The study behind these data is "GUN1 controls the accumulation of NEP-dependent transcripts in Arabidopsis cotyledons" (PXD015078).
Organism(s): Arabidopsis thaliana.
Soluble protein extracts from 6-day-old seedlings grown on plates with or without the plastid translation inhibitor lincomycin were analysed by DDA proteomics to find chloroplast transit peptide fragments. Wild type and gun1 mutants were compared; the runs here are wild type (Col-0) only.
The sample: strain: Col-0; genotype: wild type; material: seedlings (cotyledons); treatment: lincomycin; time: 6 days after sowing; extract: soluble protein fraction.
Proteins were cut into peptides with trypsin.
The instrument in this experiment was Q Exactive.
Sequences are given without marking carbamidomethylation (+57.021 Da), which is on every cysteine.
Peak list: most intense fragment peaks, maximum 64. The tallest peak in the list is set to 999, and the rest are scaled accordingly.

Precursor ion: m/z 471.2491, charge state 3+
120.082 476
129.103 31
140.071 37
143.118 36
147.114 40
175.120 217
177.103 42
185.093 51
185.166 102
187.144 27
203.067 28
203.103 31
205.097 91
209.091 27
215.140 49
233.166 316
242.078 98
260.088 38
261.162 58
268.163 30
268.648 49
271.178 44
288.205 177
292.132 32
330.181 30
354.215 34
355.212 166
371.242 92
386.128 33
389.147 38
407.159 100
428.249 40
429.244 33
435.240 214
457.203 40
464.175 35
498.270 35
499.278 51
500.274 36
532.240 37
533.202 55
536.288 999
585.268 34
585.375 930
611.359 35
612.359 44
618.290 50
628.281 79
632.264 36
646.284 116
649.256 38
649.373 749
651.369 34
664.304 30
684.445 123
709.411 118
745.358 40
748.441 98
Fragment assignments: 175.12 y1 +R, 288.21 y2 +L, 435.24 y3 +M[Oxidation], 536.29 y4 +T, 268.65 y4^2, 649.37 y5 +I, 748.44 y6 +V, 261.16 b2 +IF, 271.18 y2-NH3, 371.24 y3-CH4SO, 585.38 y5-CH4SO, 684.45 y6-CH4SO, 646.28 b7-H2O, 745.36 b8-H2O, 233.17 a2, 177.10 int(FG-CO), 187.14 int(IT-CO), 203.07 int(SD), 205.10 int(FG), 215.14 int(IT), 242.08 int(GSD-H2O), 260.09 int(GSD), 292.13 int(FGS), 407.16 int(FGSD), 120.08 immonium F
Candidate peptides:
1. IFGSDGSVITM[Oxidation]LR - confident
PTMs: oxidation on M11
Chemical formula: C61H102N16O20S
Calculated monoisotopic mass: 1410.7177 Da
Share of listed intensity explained: 77%
Residues whose order the peaks leave open: I1-F2, G3-S7